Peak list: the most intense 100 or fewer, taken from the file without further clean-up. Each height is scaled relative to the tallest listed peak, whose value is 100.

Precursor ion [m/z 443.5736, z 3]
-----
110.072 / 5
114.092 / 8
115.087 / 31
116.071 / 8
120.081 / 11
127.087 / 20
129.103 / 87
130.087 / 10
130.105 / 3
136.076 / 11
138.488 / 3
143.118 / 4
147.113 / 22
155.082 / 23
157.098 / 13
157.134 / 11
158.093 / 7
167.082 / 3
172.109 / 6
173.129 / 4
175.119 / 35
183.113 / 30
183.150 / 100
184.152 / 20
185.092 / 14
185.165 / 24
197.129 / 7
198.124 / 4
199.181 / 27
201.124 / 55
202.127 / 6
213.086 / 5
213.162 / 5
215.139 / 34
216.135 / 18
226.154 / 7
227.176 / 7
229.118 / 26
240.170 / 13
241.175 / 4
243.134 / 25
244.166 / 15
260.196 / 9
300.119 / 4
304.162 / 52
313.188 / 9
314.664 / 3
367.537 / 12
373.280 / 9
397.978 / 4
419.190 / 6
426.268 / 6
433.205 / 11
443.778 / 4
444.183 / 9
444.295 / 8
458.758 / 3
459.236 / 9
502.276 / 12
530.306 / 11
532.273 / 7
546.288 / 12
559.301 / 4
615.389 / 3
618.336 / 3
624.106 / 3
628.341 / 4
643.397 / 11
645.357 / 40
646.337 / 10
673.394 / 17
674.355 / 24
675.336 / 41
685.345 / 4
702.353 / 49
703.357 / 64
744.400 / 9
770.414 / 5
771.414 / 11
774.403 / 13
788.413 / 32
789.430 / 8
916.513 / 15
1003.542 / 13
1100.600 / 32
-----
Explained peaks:
175.12	y1+
304.16	y2+
433.21	y3+
546.29	y4+
675.34	y5+
788.41	y6+
916.51	y7+
458.76	y7++
1003.54	y8+
502.28	y8++
1100.60	y9+
367.54	y9+++
229.12	b2+
158.09	y1-NH3+
770.41	y6-H2O+
201.12	a2+
300.12	int DPS
313.19	int PSK
426.27	int PSKL
202.13	a2+ isotope
Possible peptides:
  IDPSKLELEER | firm, 99%
Elemental formula: C57H97N15O21
Calculated monoisotopic mass: 1327.6983 Da
Share of listed intensity explained: 28%
Bonds covered: 9 of 10
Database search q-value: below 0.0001
Source protein: Small ribosomal subunit protein uS5 (rpsE, P21467)
Protein positions: 4-14
Taxon: Bacillus subtilis
Observed mass: 1327.699 Da
Order not fixed by the main ion series: I1-D2

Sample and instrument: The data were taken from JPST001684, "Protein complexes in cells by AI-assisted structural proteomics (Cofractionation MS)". The specimen is from Bacillus subtilis subsp. subtilis str. 168. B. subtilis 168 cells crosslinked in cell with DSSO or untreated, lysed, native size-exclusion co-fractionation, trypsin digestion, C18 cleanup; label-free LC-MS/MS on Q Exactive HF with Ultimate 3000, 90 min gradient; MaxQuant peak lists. Sample conditions: strain: 168. Protein cleavage by trypsin.